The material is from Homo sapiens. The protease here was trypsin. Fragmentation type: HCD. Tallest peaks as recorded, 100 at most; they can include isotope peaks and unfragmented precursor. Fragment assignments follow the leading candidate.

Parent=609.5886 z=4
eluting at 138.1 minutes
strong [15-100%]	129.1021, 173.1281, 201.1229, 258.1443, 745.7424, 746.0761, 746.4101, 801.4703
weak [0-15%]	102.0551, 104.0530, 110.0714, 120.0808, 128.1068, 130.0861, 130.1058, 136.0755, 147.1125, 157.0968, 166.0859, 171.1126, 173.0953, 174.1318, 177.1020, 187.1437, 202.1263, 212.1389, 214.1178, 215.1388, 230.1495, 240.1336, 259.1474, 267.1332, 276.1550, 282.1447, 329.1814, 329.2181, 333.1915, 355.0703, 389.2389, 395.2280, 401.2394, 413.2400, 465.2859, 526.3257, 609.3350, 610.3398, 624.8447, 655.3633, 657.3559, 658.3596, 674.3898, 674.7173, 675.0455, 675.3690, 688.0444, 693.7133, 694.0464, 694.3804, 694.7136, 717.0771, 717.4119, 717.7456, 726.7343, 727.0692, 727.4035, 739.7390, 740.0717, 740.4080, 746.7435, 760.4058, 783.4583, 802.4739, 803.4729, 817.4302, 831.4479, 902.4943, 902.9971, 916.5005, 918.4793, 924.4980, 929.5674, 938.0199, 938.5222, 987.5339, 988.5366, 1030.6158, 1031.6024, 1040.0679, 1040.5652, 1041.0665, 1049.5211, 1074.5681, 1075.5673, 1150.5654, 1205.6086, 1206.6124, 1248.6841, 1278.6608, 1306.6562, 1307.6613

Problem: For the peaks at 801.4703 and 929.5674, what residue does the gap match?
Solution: The difference is 128.0971, which corresponds to lysine (K), residue mass 128.0950.

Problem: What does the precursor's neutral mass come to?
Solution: 2434.325 Da; that is (m/z − 1.00728) times 4.

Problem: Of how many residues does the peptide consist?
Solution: Residue count: 23.

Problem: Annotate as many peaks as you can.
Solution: E immonium at 102.0551 | M immonium at 104.0530 | F immonium at 120.0808 | y1-18 at 129.1021 | y1-17 at 130.0861 | y1-18 13C at 130.1058 | y1 at 147.1125 | internal GV at 157.0968 | internal LG at 171.1126 | a2 at 173.1281 | a2 13C at 174.1318 | internal TI-28 at 187.1437 | b2 at 201.1229 | b2 13C at 202.1263 | internal GVG at 214.1178 | internal TI at 215.1388 | a3 at 230.1495 | b3-18 at 240.1336 | b3 at 258.1443 | b3 13C at 259.1474 | y2 at 276.1550 | y3 at 389.2389 | y7(2+) at 401.2394 | internal PTTI at 413.2400 | y8(2+) at 465.2859 | internal PTTII at 526.3257 | y11(2+) at 624.8447 | internal PTTIIE at 655.3633 | y19(3+) at 693.7133 | y19(3+) 13C at 694.0464 | y19(3+) 13C2 at 694.3804 | y19(3+) 13C3 at 694.7136 | y20(3+) at 726.7343 | y20(3+) 13C at 727.0692 | y20(3+) 13C2 at 727.4035 | y21(3+) at 745.7424 | y21(3+) 13C at 746.0761 | y21(3+) 13C2 at 746.4101 | y21(3+) 13C3 at 746.7435 | y7-18 at 783.4583 | y7 at 801.4703 | y7 13C at 802.4739 | y7 13C2 at 803.4729 | y16(2+) at 902.4943 | y16(2+) 13C at 902.9971 | y8 at 929.5674 | y17(2+) at 938.0199 | y17(2+) 13C at 938.5222 | y9 at 1030.6158 | y19(2+) at 1040.0679 | y19(2+) 13C at 1040.5652 | y19(2+) 13C2 at 1041.0665 | y11 at 1248.6841

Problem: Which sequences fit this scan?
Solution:
- SLGVGFATRQVASMTKPTTIIEK: 99%

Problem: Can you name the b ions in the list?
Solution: b2 and b3.